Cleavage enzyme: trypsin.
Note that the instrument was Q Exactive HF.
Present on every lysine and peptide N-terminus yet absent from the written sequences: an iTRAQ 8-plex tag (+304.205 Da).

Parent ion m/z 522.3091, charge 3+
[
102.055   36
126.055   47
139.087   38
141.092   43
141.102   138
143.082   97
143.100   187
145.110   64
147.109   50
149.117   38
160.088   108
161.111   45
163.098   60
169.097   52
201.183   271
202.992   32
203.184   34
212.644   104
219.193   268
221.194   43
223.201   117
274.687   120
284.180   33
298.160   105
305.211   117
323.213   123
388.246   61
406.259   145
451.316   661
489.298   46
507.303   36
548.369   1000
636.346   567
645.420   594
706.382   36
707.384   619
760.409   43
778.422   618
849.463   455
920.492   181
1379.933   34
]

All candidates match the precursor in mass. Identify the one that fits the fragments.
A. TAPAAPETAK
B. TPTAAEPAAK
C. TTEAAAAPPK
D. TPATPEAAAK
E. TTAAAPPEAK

The answer is C.

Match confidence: 0.99
Interpreted peaks:
m/z 548.369: y2
m/z 451.316: y1
m/z 707.384: b4
m/z 778.422: b5
m/z 645.420: y3
m/z 636.346: b3
m/z 849.463: b6
m/z 920.492: b7
m/z 406.259: b1
m/z 141.102: internal AP-CO
m/z 323.213: y3(2+)
m/z 274.687: y2(2+)
m/z 305.211: cleaved tag
m/z 143.082: internal AA
m/z 169.097: internal AP
m/z 489.298: b2-H2O
m/z 760.409: b5-H2O
m/z 507.303: b2
m/z 102.055: imm E